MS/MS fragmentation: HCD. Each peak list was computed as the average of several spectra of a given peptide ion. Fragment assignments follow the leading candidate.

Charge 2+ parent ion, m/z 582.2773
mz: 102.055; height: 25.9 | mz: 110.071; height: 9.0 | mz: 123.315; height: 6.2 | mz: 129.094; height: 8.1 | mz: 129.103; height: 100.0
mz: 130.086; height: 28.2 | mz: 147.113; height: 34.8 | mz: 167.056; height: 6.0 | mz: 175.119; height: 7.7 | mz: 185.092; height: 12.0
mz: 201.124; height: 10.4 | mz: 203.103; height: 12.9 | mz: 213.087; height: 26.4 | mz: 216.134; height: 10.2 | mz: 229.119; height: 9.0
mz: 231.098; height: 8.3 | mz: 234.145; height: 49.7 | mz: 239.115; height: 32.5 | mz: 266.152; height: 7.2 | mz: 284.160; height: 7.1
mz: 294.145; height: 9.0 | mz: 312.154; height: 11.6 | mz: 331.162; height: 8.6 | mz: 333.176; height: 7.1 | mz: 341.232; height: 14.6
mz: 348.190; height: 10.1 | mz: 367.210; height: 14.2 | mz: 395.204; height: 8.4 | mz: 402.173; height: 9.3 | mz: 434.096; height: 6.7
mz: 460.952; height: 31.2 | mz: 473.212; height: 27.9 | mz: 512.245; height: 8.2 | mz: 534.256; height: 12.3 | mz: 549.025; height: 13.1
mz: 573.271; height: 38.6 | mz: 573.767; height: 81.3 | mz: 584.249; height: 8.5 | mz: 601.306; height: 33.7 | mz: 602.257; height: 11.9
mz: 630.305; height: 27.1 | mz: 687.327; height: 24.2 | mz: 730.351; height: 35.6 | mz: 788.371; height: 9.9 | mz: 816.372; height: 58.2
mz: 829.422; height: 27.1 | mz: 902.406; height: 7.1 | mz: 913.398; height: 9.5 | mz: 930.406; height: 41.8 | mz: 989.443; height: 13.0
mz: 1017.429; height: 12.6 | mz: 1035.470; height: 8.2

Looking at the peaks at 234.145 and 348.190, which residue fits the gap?
Spacing 114.045 -> asparagine (N), residue mass 114.043.

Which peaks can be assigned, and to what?
129.103 [y1-H2O], 573.767 [p-NH3++], 816.372 [b7], 234.145 [y2], 930.406 [b8], 573.271 [p-H2O++], 147.113 [y1], 130.086 [y1-NH3], 630.305 [b5], 102.055 [imm E], 687.327 [b6], 341.232 [b3], 989.443 [y9-H2O], 1017.429 [b9], 534.256 [y5], 216.134 [y2-H2O], 348.190 [y3], 788.371 [a7], 913.398 [b8-NH3], 331.162 [y3-NH3], 902.406 [a8]

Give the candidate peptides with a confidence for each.
RALC(cam)EGENSK
How sure: 99%
Other possibilities: none